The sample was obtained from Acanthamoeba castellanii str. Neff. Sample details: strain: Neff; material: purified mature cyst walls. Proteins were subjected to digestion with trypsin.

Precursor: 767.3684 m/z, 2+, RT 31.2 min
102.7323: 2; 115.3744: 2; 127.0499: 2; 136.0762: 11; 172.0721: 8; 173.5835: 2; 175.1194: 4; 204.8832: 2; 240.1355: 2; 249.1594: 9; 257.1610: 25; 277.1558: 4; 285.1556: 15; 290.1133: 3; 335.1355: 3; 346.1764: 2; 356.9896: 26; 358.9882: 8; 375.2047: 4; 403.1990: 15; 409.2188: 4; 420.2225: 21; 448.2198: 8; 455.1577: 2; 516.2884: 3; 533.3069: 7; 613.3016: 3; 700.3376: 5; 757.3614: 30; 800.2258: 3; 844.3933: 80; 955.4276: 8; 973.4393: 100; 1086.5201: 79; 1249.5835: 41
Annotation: 136.0762 -> imm(Y); 172.0721 -> b3; 175.1194 -> y1; 249.1594 -> int(LY-CO); 257.1610 -> a4; 277.1558 -> int(LY); 285.1556 -> b4; 409.2188 -> y3; 420.2225 -> a5; 448.2198 -> b5; 613.3016 -> y5; 700.3376 -> y6; 757.3614 -> y7; 844.3933 -> y8; 955.4276 -> y9-H2O; 973.4393 -> y9; 1086.5201 -> y10; 1249.5835 -> y11
Peptide call: GGGLYLESGSGFSFR
Confidence: near certain, 99%
Molecular formula: C69H100N18O22
Calculated mass: 1532.7260 Da
Precursor error: -2.4 ppm
Intensity explained: 84%
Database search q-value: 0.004
Protein match: NHL repeatcontaining protein (ACA1_366130, L8GLW2)
Protein's organism: Acanthamoeba castellanii
Stretches of unproven order: G11-F12, S13-F14